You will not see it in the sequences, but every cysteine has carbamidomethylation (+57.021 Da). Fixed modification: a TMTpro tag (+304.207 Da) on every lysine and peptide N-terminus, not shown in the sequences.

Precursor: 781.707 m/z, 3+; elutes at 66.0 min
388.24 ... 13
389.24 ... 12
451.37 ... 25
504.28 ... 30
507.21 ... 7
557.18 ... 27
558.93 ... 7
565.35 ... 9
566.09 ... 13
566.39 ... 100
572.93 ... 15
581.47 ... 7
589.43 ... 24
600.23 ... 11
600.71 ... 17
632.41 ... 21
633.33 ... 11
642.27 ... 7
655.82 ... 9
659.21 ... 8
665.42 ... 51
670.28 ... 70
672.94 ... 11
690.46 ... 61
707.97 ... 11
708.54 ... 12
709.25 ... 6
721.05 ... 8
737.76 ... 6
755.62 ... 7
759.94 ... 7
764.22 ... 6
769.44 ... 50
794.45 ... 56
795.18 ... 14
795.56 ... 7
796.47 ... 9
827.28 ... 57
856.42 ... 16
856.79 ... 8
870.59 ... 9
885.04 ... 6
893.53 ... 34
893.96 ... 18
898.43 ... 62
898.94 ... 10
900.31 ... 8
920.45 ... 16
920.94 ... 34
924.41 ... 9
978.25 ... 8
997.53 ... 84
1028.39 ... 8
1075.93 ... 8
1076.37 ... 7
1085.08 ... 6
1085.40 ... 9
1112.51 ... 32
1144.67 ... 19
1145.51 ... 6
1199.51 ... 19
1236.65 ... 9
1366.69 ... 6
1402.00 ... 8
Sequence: NAVTPDEICDEYGADTLR, probability 99%
Modifications: only the fixed ones; Protein: Leucine--tRNA ligase (leuS, A0A291Q861); Position in protein: 741-758; Taxon: Streptomyces formicae; Measured neutral mass: 2342.099 Da
Fragment matches: 690.46 is b4; 827.28 is y14++; 769.44 is b5-H2O; 504.28 is y4; 589.43 is b3; 632.41 is y6; 1144.67 is b8; 1199.51 is y10; 600.71 is y10++; 920.45 is b14++; 856.42 is b12++; 572.93 is b8++; 633.33 is y6 iso1; 924.41 is y8; 1085.40 is b17++; 978.25 is b15++; 1028.39 is b16++; 885.04 is b13++; 1145.51 is b8 iso1

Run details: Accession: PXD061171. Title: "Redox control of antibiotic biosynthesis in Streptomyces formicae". The sample analysed here came from Streptomyces formicae. Conditions of this sample: material: whole-cell biomass; medium: SFM agar; time: 5 days growth. Protein digestion was performed with trypsin. Fragmentation by CID; spectra measured on Orbitrap Eclipse. Fragment m/z values are accurate only to about 0.5.